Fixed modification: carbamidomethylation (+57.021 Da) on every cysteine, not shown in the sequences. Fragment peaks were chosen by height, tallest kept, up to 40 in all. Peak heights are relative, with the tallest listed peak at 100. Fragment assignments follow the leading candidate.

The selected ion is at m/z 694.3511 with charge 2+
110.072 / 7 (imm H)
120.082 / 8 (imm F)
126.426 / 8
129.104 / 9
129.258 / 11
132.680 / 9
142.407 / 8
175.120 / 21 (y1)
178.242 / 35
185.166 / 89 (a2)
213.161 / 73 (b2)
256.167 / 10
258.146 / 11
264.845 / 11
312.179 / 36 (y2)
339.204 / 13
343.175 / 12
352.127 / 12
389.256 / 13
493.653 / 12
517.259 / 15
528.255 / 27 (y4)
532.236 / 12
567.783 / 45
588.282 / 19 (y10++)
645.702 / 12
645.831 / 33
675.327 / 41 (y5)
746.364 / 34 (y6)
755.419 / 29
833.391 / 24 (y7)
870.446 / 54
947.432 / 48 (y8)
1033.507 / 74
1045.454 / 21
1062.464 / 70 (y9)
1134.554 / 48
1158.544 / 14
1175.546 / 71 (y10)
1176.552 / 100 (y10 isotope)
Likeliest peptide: IVLDNSAFSEHR (0.99)
Chemical formula: C60H94N18O20 | Monoisotopic mass: 1386.6892 Da | Error: -1.1 ppm | Cleavages seen: 9 of 11 | Protein's organism: Caenorhabditis elegans | Precursor neutral mass: 1386.688 Da

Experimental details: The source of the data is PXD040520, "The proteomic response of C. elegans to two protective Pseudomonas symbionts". The analysed material came from Caenorhabditis elegans. Sample details: material: whole body; genotype: wild type; treatment: Pseudomonas lurida MYb11; time: 12 h post L4 (young adult); medium: peptone-free medium plates. Peptides were produced with trypsin as the protease. Measured on Orbitrap Fusion Lumos (HCD).